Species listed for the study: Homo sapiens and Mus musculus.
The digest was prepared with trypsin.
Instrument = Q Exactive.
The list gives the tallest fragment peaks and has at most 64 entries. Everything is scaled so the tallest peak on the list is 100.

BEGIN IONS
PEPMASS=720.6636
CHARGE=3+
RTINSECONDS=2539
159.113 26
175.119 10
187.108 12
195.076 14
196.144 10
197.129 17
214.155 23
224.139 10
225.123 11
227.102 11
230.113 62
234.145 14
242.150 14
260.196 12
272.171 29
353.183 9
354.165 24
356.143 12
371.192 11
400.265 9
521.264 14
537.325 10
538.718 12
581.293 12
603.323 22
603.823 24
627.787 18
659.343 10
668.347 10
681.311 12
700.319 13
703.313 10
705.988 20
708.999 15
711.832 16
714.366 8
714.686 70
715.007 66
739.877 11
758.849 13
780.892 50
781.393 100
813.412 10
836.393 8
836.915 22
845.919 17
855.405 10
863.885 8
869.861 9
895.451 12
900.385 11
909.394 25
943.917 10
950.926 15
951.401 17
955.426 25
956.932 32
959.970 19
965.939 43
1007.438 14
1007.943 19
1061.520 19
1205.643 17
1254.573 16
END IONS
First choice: TQLGEDHEKTKESSEYLK and a calcium ion in place of two protons (+37.947 Da), position not fixed by the fragments - 0.40
Observed mass: 2158.969 Da
Identified fragments:
230.11 b2
260.20 y2
538.72 b9++
681.31 y11-H2O++
758.85 y12++
855.41 y7
900.39 y15-H2O++
909.39 y15++
956.93 y16-H2O++
965.94 y16++
1007.44 b17++
1007.94 b17++ 13C